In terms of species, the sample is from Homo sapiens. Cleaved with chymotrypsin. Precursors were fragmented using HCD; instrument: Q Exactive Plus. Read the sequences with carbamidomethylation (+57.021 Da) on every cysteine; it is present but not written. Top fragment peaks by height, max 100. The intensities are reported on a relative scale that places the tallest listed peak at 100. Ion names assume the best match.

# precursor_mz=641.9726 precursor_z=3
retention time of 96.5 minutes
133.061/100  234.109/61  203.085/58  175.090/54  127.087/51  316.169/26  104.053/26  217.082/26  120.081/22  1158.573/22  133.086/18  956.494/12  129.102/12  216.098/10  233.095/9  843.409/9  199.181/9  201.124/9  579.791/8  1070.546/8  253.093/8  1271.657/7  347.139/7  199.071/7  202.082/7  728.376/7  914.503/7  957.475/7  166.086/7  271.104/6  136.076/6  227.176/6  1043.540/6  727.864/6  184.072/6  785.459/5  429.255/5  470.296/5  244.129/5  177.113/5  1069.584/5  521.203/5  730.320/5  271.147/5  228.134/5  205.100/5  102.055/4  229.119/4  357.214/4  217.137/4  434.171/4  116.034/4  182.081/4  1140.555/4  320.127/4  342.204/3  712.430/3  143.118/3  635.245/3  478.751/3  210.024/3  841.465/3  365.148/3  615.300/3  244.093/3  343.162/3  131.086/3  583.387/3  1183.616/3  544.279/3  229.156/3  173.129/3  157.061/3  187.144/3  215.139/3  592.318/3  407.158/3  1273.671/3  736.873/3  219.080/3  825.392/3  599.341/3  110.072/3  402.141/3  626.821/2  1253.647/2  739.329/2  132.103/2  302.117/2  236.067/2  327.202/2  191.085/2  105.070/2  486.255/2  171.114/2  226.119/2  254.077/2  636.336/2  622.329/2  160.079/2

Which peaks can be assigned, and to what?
{"Imm-E": 102.055, "Imm-M": 104.053, "y1-17": 116.034, "y1": 133.061, "a2": 175.090, "int NS-18": 184.072, "int SM-28": 191.085, "int II-28": 199.181, "int ID-28": 201.124, "int NS": 202.082, "b2": 203.085, "int MT-28": 205.100, "y2-18": 216.098, "y2-17": 217.082, "int SM": 219.080, "int II": 227.176, "int IN": 228.134, "int ID": 229.119, "int MT": 233.095, "y2": 234.109, "int DK": 244.129, "int SMT-18": 302.117, "b3": 316.169, "int SMT": 320.127, "int IID": 342.204, "int DIN": 343.162, "y3-18": 347.139, "int IDK": 357.214, "y3": 365.148, "int SSMT": 407.158, "b4": 429.255, "y4-18": 434.171, "int IIDK": 470.296, "int DKLE": 486.255, "y5-18": 521.203, "b5": 544.279, "b10^2+": 579.791, "y6-18": 635.245, "b11^2+": 636.336, "b13-18^2+": 727.864, "b13^2+": 736.873, "y13-18^2+": 739.329, "b7": 785.459, "b8": 914.503, "b9": 1043.540, "b10-18": 1140.555, "b10": 1158.573, "b11-18": 1253.647, "b11": 1271.657}

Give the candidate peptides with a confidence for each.
#1 AMIIDKLEEDINSSMTN, almost certain, 99%

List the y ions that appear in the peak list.
y1, y2 and y3.